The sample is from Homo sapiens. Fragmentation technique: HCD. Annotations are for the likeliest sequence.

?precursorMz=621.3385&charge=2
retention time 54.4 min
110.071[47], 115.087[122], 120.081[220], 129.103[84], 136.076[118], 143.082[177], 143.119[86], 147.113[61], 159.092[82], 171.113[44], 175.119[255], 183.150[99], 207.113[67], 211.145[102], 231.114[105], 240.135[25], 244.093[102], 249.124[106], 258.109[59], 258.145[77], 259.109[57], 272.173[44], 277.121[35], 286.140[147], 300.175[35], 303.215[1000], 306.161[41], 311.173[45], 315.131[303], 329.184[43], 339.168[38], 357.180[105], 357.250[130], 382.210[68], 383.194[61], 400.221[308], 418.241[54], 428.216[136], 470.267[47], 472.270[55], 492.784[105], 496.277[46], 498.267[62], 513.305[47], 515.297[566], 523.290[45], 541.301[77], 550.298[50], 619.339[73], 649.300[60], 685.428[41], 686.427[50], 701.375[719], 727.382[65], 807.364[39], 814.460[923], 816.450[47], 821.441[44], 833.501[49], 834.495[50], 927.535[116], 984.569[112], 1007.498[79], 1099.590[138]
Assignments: 175.119 is y1 +R | 303.215 is y2 +K | 418.241 is y3 +D | 515.297 is y4 +P | 701.375 is y5 +W | 814.460 is y6 +L | 927.535 is y7 +I | 984.569 is y8 +G | 492.784 is y8^2 | 1099.590 is y9 +D | 550.298 is y9^2 | 143.082 is b2 +AA | 258.109 is b3 +D | 315.131 is b4 +G | 428.216 is b5 +I | 541.301 is b6 +L | 727.382 is b7 +W | 498.267 is y4-NH3 | 523.290 is b6-H2O | 115.087 is a2 | 400.221 is a5 | 513.305 is a6 | 143.119 is internal-GI-CO | 171.113 is internal-GI | 244.093 is internal-ADG | 286.140 is internal-DGI | 357.180 is internal-ADGI | 159.092 is immonium W
Leading candidate: AADGILWPDKR (confidence 99%)
Modifications: none
Formula: C56H88N16O16
Theoretical neutral mass: 1240.6564 Da
Mass error: +4.8 ppm
From protein: Procollagen-lysine,2-oxoglutarate 5-dioxygenase 2 (PLOD2, O00469)